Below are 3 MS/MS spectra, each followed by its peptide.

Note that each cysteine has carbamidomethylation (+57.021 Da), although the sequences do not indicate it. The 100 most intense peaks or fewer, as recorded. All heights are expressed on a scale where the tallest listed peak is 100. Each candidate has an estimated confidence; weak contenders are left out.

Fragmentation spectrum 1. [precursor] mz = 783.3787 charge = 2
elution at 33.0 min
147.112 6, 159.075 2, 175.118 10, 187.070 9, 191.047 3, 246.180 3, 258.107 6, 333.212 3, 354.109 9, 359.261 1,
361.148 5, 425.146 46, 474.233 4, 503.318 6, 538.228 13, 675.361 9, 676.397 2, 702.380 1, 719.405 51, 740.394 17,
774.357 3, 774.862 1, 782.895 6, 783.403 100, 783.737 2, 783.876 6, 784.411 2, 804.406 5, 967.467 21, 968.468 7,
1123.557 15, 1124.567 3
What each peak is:
147.11	y1+
159.08	a2+
187.07	b2+
246.18	y2+
258.11	b3+
333.21	y3+
503.32	y5+
675.36	y7+
804.41	y8+
967.47	y9+
968.47	y9+ isotope
1123.56	y11+
1124.57	y11+ isotope
Interpretation: DAAGQGVYEGN[+0.9840]GISVK [98%]
Monoisotopic mass: 1564.7369 Da
Backbone bonds with an ion: 10 of 15
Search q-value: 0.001

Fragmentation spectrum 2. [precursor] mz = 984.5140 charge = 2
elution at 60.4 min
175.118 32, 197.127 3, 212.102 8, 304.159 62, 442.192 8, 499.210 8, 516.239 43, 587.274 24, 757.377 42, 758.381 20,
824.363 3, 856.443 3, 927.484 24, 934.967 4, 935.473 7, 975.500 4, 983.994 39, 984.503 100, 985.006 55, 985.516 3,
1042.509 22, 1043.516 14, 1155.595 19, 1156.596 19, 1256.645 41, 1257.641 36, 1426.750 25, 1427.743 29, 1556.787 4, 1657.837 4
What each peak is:
175.12	y1+
197.13	b2+
212.10	internal PN
304.16	y2+
442.19	internal PNTE
499.21	y4-NH3+
516.24	y4+
587.27	y5+
757.38	y7+
758.38	y7+ isotope
856.44	y8+
927.48	y9+
975.50	p-NH3++
983.99	p++
984.50	p++ isotope
985.01	p++ 2nd isotope
985.52	p++ 3rd isotope
1042.51	y10+
1043.52	y10+ isotope
1155.60	y11+
1156.60	y11+ isotope
1256.65	y12+
1257.64	y12+ isotope
1426.75	y14+
1427.74	y14+ isotope
Interpretation: VPNTEGLTLDAVGLAPDER selected as M+1 [95%]
Monoisotopic mass: 1966.0007 Da
Backbone bonds with an ion: 12 of 18
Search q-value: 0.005

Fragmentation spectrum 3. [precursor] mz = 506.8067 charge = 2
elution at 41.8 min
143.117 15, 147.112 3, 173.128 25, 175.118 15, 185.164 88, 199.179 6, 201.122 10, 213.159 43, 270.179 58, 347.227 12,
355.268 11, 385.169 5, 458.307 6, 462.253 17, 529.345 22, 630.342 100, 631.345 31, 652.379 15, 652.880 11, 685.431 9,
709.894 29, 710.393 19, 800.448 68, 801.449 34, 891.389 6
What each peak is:
147.11	y1+
173.13	internal TV-CO
185.16	a2+
201.12	internal TV
213.16	b2+
270.18	b3+
347.23	y3+
385.17	internal PAN[+0.9840]T
462.25	y4+
630.34	y6+
631.35	y6+ isotope
800.45	y8+
801.45	y8+ isotope
Interpretation: VLGLPAN[+0.9840]TVK [98%]
Monoisotopic mass: 1011.5964 Da
Backbone bonds with an ion: 6 of 9
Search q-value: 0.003

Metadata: Cleaved with trypsin. Measured on Q Exactive.